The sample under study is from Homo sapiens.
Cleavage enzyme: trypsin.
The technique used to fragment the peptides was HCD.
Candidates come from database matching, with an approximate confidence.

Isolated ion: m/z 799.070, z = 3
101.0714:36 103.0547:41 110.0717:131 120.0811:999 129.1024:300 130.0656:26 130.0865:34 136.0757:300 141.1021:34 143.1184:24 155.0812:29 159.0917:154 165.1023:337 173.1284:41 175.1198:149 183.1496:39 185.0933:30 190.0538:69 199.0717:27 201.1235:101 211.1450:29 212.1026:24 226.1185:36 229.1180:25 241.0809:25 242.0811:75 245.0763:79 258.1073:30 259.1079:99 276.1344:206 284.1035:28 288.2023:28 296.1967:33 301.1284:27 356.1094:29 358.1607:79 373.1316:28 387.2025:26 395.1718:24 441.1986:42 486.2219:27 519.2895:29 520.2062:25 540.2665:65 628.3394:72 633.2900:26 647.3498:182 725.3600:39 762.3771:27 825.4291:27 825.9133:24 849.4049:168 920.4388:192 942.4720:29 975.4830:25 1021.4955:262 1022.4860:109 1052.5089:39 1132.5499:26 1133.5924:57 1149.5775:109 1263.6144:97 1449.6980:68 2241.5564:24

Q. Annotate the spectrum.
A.
120.0811  Imm-F
165.1023  y3-H2O^2
1021.4955  y10
276.1344  b2
920.4388  y9
647.3498  y6
849.4049  y8
159.0917  Imm-W
175.1198  y1
1149.5775  y11
201.1235  int. IS
259.1079  b2-NH3
358.1607  int. EDI
245.0763  int. ED
1449.6980  y13
173.1284  int. IS-CO
725.3600  y13^2
101.0714  Imm-Q
258.1073  int. QE
519.2895  y5
762.3771  y7
301.1284  int. WN
486.2219  int. QEDI
825.4291  y15^2
387.2025  int. SIW
633.2900  b5
229.1180  int. DI
520.2062  b4

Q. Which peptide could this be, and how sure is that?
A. FQEDIISIWNKTASDQATTAR
Estimated probability: 99%

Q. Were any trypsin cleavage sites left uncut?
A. 1, after K11.

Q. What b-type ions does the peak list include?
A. b2, b4 and b5.